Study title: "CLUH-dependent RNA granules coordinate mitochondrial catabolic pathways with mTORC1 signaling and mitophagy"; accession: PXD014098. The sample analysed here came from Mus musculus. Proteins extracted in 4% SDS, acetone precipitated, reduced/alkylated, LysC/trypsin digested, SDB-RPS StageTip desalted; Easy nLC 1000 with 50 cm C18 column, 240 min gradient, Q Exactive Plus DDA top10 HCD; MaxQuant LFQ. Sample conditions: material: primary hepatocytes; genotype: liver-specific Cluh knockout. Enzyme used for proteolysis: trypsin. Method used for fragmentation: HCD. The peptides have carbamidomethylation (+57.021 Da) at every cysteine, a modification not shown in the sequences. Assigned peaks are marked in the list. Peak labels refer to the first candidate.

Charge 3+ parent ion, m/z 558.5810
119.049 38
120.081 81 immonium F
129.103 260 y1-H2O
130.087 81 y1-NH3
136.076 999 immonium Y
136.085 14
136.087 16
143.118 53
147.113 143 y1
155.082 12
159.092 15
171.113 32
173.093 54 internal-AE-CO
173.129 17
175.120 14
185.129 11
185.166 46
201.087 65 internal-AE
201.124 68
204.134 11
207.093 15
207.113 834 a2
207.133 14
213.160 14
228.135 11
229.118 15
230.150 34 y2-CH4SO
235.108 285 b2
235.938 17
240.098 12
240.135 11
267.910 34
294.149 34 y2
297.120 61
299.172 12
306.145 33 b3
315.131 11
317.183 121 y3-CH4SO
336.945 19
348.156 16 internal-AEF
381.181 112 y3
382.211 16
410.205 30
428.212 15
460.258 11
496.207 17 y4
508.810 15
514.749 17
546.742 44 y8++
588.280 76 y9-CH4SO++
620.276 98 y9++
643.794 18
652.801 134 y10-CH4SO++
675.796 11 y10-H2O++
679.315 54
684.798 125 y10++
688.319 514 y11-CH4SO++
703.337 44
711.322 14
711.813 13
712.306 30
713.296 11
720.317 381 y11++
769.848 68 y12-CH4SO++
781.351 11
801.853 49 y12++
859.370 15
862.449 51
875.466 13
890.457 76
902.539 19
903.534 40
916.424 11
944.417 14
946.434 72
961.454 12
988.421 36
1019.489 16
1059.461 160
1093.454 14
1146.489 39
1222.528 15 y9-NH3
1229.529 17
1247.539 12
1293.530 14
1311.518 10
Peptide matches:
1. AYAEFYRNYDSM[+15.9949]K (prob. 99%)
Modified residues: oxidation on M12
Formula: C75H104N18O24S
Calculated mass: 1672.7192 Da
Precursor mass error: +1.2 ppm
Share of listed intensity explained: 75%
Protein: Cytochrome c oxidase subunit 6C (Cox6c, Q9CPQ1)
Protein positions: 49-61
Neutral mass: 1672.721 Da